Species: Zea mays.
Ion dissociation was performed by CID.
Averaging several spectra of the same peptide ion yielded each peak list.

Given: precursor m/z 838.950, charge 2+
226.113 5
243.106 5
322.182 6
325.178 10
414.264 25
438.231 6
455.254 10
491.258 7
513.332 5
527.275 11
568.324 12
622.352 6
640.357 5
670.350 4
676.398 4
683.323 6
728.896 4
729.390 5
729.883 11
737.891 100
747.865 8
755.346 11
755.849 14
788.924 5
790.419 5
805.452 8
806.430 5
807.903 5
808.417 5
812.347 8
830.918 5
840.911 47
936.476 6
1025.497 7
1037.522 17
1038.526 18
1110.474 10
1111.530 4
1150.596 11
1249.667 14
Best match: TTPQVLTMEYVPGIK - 99%
Calculated mass: 1675.8855 Da; Matched intensity: 55%; Residues whose order the peaks leave open: P3-Q4, M8-E9, P12-K15
Peak annotations: [(226.113, "PQ internal"), (325.178, "PQV internal"), (414.264, "y4"), (513.332, "y5"), (527.275, "b5"), (622.352, "b6-H2O"), (640.357, "b6"), (670.350, "PQVLTM internal"), (676.398, "y6"), (728.896, "y13-H2O²⁺"), (729.390, "y13-NH3²⁺"), (737.891, "y13²⁺"), (936.476, "y8"), (1037.522, "y9"), (1038.526, "y9 M+1"), (1150.596, "y10"), (1249.667, "y11")]